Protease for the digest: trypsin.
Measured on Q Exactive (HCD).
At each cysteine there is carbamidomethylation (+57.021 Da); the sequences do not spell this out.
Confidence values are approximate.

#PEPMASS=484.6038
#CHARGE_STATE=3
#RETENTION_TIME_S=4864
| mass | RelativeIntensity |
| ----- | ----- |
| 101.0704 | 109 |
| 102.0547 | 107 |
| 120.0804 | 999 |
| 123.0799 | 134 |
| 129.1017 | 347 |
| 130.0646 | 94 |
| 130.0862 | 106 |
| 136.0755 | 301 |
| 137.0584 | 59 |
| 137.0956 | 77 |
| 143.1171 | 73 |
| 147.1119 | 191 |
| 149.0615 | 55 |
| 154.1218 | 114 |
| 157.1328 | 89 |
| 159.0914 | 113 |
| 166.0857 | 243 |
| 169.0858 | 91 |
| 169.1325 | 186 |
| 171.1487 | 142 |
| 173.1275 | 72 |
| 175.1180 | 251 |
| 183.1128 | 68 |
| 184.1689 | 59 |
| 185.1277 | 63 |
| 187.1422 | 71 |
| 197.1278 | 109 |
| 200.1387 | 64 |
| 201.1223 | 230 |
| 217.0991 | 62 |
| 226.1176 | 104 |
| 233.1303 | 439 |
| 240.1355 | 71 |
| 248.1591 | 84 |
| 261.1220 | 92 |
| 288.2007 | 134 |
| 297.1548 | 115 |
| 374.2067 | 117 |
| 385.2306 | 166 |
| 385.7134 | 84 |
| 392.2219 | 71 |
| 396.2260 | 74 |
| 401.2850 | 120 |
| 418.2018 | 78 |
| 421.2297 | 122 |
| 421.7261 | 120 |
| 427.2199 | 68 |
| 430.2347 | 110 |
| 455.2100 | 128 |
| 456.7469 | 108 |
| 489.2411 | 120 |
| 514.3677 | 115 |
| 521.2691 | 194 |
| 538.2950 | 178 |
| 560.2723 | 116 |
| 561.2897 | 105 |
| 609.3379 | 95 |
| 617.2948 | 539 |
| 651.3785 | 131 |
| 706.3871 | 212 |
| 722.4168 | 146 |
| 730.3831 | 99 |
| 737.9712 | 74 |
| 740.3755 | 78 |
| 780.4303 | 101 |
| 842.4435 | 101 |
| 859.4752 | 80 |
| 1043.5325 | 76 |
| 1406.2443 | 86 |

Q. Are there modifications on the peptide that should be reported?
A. The answer is no.

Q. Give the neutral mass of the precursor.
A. In daltons, 1450.790, from (m/z − 1.00728) × 3.

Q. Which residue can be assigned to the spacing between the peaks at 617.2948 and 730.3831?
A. Gap 113.0883: leucine or isoleucine (L/I), residue mass 113.0841.

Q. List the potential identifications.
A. APQAVALALGAAENR
Probability correct: 99%
Alternative assignments: none

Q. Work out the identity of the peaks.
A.
* 175.1180 = y1
* 418.2018 = y3
* 489.2411 = y4
* 560.2723 = y5
* 617.2948 = y6
* 730.3831 = y7
* 297.1548 = b3
* 538.2950 = b6
* 651.3785 = b7
* 722.4168 = b8
* 521.2691 = b6-NH3
* 101.0704 = immonium Q
* 102.0547 = immonium E

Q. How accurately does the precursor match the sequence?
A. m/z (calc) = 484.6037; error = +0.2 ppm.

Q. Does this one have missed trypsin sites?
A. None.

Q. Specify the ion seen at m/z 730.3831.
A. Peak at m/z 730.3831, assigned y7: the last 7 residues (LGAAENR), charge 1+.

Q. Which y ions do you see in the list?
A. y1, y3, y4, y5, y6 and y7.